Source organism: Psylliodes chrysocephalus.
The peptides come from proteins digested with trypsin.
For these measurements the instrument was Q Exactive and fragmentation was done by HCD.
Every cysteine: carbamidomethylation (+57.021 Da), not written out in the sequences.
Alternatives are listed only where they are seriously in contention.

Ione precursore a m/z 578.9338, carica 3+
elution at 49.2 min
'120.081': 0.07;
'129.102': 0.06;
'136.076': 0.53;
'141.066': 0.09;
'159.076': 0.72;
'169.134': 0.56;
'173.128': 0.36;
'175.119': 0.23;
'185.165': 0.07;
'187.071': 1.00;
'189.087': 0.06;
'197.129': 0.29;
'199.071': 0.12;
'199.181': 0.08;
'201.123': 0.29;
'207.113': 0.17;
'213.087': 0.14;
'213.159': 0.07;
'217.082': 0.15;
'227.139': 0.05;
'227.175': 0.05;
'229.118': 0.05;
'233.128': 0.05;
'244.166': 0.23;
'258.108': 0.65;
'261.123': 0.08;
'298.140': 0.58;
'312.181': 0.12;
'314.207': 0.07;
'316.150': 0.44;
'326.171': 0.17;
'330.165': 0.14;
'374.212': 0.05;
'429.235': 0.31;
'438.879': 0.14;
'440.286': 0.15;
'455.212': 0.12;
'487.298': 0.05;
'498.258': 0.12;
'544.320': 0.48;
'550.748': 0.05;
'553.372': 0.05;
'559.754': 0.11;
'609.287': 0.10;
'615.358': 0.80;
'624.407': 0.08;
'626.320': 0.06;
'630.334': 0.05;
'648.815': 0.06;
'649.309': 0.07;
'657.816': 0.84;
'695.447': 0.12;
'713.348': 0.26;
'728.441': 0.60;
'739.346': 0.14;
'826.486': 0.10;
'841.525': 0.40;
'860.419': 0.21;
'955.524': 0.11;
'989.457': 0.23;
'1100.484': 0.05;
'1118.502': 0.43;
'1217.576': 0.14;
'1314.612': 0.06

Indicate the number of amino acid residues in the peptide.
Residues: 14.

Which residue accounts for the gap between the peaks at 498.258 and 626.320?
The gap is 128.062, which matches glutamine (Q), residue mass 128.059.

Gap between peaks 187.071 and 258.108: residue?
Here the gap is 71.037, a match for alanine (A) with its residue mass of 71.037.

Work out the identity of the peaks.
F immonium 120.08, Y immonium 136.08, a2 159.08, internal-PV-CO 169.13, y1 175.12, b2 187.07, internal-PV 197.13, internal-VE 229.12, internal-YP-CO 233.13, b3 258.11, internal-YP 261.12, y2 312.18, internal-PVE 326.17, internal-PVEE 455.21, y3 498.26, y8-H2O++ 550.75, y8++ 559.75, y9++ 609.29, y4 626.32, y10-H2O++ 648.82, y10-NH3++ 649.31, y10++ 657.82, y5 713.35, y11++ 739.35, y6 860.42, y7 989.46, y8-H2O 1100.48, y8 1118.50, y9 1217.58, y10 1314.61

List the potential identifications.
DAAYPVEEFSQWHR
Estimated confidence: 99%
Likely interfering peptide: SLEMAALPVPK, 2+, precursor 578.33. Ions: b2 201.12, y2 244.17, b3 330.17, y4 440.29, y5 553.37, y6 624.41, y7 695.45, y8 826.49, y9 955.52